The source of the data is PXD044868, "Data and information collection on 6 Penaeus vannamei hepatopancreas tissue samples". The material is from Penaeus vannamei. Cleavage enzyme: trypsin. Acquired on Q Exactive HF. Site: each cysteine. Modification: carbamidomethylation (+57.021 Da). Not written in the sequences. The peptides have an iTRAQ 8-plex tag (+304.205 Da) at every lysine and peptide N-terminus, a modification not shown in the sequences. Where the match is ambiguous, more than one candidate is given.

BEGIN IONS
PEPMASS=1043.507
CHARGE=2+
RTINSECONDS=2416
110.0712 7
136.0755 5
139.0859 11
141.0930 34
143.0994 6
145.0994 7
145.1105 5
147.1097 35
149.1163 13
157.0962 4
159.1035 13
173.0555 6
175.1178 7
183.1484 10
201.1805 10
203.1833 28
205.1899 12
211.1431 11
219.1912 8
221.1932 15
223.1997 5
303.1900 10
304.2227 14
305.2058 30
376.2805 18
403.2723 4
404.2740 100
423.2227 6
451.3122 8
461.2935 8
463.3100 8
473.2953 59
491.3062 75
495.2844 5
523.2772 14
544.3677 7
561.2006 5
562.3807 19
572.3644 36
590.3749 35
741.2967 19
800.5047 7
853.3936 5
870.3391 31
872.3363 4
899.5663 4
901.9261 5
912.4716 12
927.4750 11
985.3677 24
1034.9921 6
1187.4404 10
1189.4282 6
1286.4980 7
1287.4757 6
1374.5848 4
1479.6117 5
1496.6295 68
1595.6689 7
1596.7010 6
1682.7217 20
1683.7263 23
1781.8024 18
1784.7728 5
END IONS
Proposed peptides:
  VSVPIVSDDECRDAYG: 99%
Mods: only the fixed ones
Calculated mass: 2084.9991 Da
Explained intensity: 59%
Measured neutral mass: 2084.999 Da
Cleavage: one end was not made by the enzyme
Residues the ladder does not order: P4-I5, S7-D8, C11-G16
Fragment assignments:
741.2967  y6
870.3391  y7
985.3677  y8
1187.4404  y10
1286.4980  y11
1496.6295  y13
1595.6689  y14
1682.7217  y15
404.2740  b1
491.3062  b2
590.3749  b3
800.5047  b5
1479.6117  y13-NH3
473.2953  b2-H2O
572.3644  b3-H2O
376.2805  a1
463.3100  a2
562.3807  a3
1034.9921  p-NH3^2+
183.1484  int. PI-CO
211.1431  int. PI
136.0755  immonium Y
1683.7263  y15 M+1